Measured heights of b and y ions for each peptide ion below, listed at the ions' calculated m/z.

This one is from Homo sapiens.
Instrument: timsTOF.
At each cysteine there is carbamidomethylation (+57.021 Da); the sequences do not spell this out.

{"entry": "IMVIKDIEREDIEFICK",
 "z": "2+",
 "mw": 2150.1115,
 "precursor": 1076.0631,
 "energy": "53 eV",
 "productMz": [307.143, 344.200, 420.228, 567.296, 696.339, 700.406, 809.423, 813.490, 924.450, 1098.634],
 "h": [21, 38, 70, 28, 52, 100, 22, 39, 28, 8],
 "ion": ["y2", "b3", "y3", "y4", "y5", "b6", "y6", "b7", "y7", "b9"]}

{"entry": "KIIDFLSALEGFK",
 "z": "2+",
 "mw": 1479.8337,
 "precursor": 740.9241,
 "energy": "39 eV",
 "productMz": [351.203, 355.270, 470.297, 480.245, 593.329, 617.366, 664.366, 730.450, 751.398, 864.483, 888.519, 1011.551, 1126.578, 1187.667, 1239.662, 1352.746],
 "h": [45, 100, 52, 54, 43, 62, 23, 40, 61, 72, 47, 89, 49, 71, 47, 35],
 "ion": ["y3", "b3", "b4", "y4", "y5", "b5", "y6", "b6", "y7", "y8", "b8", "y9", "y10", "b11", "y11", "y12"]}

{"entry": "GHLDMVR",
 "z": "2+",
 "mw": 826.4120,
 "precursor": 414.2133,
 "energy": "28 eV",
 "productMz": [195.088, 274.187, 308.172, 405.228, 520.255, 554.239, 633.339],
 "h": [57, 51, 48, 74, 66, 69, 100],
 "ion": ["b2", "y2", "b3", "y3", "y4", "b5", "y5"]}

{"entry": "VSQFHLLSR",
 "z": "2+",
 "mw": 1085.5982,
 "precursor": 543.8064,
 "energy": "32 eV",
 "productMz": [315.166, 488.319, 625.378, 772.446, 825.462, 900.505, 987.537],
 "h": [100, 55, 70, 26, 32, 82, 49],
 "ion": ["b3", "y4", "y5", "y6", "b7", "y7", "y8"]}

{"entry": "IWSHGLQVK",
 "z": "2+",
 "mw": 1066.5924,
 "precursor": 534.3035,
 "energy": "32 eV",
 "productMz": [246.181, 300.171, 374.240, 544.345, 681.404, 768.436, 954.516],
 "h": [59, 35, 100, 45, 91, 45, 38],
 "ion": ["y2", "b2", "y3", "y5", "y6", "y7", "y8"]}